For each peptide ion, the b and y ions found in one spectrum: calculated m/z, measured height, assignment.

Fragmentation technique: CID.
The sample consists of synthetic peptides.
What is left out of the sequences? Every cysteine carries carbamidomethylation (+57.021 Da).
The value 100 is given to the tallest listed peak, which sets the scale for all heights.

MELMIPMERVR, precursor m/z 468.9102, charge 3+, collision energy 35
175.12	1	y1
261.09	14	b2
274.19	1	y2
280.17	1	y4++
345.69	1	y5++
374.17	4	b3
394.22	6	y6++
430.29	1	y3
450.76	14	y7++
505.21	1	b4
516.28	16	y8++
559.33	1	y4
572.82	100	y9++
615.81	1	b10++
618.30	1	b5
637.34	29	y10++
690.37	1	y5
715.35	1	b6
787.42	1	y6
900.51	1	y7
975.43	1	b8
1031.55	1	y8
1144.63	1	y9

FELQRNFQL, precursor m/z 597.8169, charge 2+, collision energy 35
260.16	7	y2
277.12	19	b2
337.68	1	b5++
339.19	1	y5++
390.20	8	b3
394.71	1	b6++
403.22	1	y6++
407.23	3	y3
459.76	20	y7++
468.24	11	b7++
518.26	18	b4
521.27	2	y4
524.28	15	y8++
532.27	100	b8++
674.36	11	b5
677.37	13	y5
788.40	12	b6
805.43	12	y6
918.52	22	y7
935.47	25	b7
1047.56	1	y8
1063.53	2	b8

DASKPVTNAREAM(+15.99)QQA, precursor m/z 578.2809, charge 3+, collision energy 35
187.07	3	b2
218.11	3	y2
250.13	1	b5++
274.10	2	b3
346.17	4	y3
350.19	1	b7++
402.20	1	b4
407.21	1	b8++
442.73	4	b9++
460.72	1	y8++
493.21	7	y4
499.25	2	b5
517.74	2	y9++
520.78	16	b10++
564.24	8	y5
568.26	4	y10++
585.30	3	b11++
598.32	1	b6
617.80	1	y11++
620.82	20	b12++
666.32	2	y12++
693.29	3	y6
694.34	100	b13++
699.37	3	b7
730.37	4	y13++
758.36	52	b14++
773.89	6	y14++
809.40	1	y15++
813.41	5	b8
822.39	16	b15++
849.39	1	y7
884.45	1	b9
920.43	1	y8
1034.47	1	y9
1040.55	1	b10
1387.66	1	b13

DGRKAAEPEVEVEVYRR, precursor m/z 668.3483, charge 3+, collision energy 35
229.13	3	b4++
247.65	1	y3++
297.18	12	y4++
300.17	1	b6++
329.16	7	b3
331.22	2	y2
361.70	2	y5++
364.69	1	b7++
411.24	22	y6++
413.21	2	b8++
457.25	4	b4
475.76	3	y7++
477.74	8	b9++
494.28	7	y3
525.29	34	y8++
527.27	8	b10++
528.29	3	b5
591.79	12	b11++
593.35	10	y4
599.33	7	b6
638.34	100	y10++
641.33	18	b12++
702.86	7	y11++
722.39	7	y5
728.37	34	b7
738.38	19	y12++
755.38	5	b14++
773.90	37	y13++
821.46	7	y6
825.42	2	b8
837.94	60	y14++
914.96	41	b16++
915.99	11	y15++
944.51	1	y16++
950.51	4	y7
954.46	13	b9
1049.57	2	y8
1053.53	2	b10
1178.62	1	y9
1182.57	7	b11
1275.67	1	y10
1281.64	1	b12
1404.71	1	y11
1410.69	2	b13
1475.75	1	y12
1509.75	1	b14
1672.82	1	b15
1674.88	1	y14